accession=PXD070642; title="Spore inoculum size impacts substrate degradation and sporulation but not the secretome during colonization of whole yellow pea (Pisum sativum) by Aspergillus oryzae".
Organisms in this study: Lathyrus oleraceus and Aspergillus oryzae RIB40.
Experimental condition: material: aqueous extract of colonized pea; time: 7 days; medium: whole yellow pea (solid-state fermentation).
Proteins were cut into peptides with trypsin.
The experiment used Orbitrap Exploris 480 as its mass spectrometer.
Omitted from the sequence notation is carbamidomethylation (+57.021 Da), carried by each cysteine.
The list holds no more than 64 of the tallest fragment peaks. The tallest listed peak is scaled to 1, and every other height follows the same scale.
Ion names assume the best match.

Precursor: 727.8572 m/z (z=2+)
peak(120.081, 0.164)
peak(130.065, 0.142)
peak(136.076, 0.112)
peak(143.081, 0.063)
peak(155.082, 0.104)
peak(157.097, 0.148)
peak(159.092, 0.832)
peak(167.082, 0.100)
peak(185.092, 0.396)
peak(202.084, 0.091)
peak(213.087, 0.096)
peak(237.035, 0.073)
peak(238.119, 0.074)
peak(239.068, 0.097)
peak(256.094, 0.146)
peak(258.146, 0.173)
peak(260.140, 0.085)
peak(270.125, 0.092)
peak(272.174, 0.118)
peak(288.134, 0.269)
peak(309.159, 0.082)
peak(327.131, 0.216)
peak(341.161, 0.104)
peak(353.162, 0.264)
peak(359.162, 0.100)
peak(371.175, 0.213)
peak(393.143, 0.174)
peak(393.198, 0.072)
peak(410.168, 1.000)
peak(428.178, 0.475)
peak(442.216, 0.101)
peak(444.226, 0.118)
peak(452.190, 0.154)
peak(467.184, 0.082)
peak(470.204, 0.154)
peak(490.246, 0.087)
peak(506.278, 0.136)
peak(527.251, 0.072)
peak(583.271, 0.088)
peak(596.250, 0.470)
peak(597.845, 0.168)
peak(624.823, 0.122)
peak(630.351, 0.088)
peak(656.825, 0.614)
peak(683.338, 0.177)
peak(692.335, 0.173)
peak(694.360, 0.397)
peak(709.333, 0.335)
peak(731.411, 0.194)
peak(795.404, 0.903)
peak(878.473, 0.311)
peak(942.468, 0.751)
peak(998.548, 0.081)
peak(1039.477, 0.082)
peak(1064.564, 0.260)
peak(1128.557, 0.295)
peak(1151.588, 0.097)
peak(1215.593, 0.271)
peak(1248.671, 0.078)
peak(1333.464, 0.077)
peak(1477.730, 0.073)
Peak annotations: y3+ 393.198 | y4+ 506.278 | y6+ 694.360 | y7+ 795.404 | y8+ 942.468 | y9+ 1128.557 | y10+ 1215.593 | y11++ 656.825 | y12++ 692.335 | b2+ 143.081 | y7-CH4SO+ 731.411 | y8-CH4SO+ 878.473 | y9-CH4SO+ 1064.564 | y10-CH4SO+ 1151.588 | y11-CH4SO++ 624.823 | y12-H2O++ 683.338 | b4-H2O+ 309.159 | int(PSW-H2O) 353.162 | int(PSW) 371.175 | Imm-F 120.081 | Imm-W 159.092
Call: AAPSWFTSTLM(+15.99)AR
P(correct): 99%
Mods: oxidation on M11
Chemical formula: C65H99N17O19S
Intensity explained: 49%
Bond coverage: 9 of 12
Taxon: Aspergillus oryzae
Order not fixed by the main ion series: S8-T9, M11-R13